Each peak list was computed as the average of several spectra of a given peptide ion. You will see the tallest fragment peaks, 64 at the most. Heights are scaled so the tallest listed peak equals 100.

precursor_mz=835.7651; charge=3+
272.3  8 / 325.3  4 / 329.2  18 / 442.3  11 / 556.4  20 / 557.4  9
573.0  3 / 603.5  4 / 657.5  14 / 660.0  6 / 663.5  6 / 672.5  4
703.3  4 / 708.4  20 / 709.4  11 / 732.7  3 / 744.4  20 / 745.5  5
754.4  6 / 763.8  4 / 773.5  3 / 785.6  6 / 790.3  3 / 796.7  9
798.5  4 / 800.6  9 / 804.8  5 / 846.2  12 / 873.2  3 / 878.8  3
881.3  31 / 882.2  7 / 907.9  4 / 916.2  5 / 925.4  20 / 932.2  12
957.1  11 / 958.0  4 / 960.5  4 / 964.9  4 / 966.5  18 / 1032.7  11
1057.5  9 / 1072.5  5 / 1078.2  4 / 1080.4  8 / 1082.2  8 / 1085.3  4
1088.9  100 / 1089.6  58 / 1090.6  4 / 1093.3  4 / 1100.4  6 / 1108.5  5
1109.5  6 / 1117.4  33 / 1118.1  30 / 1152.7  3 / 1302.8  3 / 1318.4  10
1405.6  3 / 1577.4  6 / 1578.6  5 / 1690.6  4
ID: NPIPSYLFC[Carbamidomethyl]ILSGDLASTNIGPR (high)
Mods: carbamidomethylation on C9
Formula: C112H177N29O34S
Theoretical neutral mass: 2504.2733 Da
Share of listed intensity explained: 59%
Protein: Leucine aminopeptidase 2 (lap2, O94544)
Position in protein: 193-215
Protein's organism: Schizosaccharomyces pombe
Assigned peaks:
y2: 272.3
b3: 325.3
y3: 329.2
y4: 442.3
y5: 556.4
y5 M+1: 557.4
y6: 657.5
b11^2+: 660.0
b6: 672.5
b12^2+: 703.3
y7: 744.4
y7 M+1: 745.5
b7: 785.6
y8-17: 798.5
b15^2+: 846.2
b16^2+: 881.3
b17-18^2+: 916.2
b17^2+: 925.4
b8: 932.2
b18-18^2+: 966.5
b19^2+: 1032.7
y20-18^2+: 1082.2
b20^2+: 1088.9
y11: 1100.4
b21^2+: 1117.4
b11: 1318.4
b12: 1405.6

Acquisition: Organism of origin: Schizosaccharomyces pombe. Fragmentation by CID. Fragment tolerance: 0.5 m/z.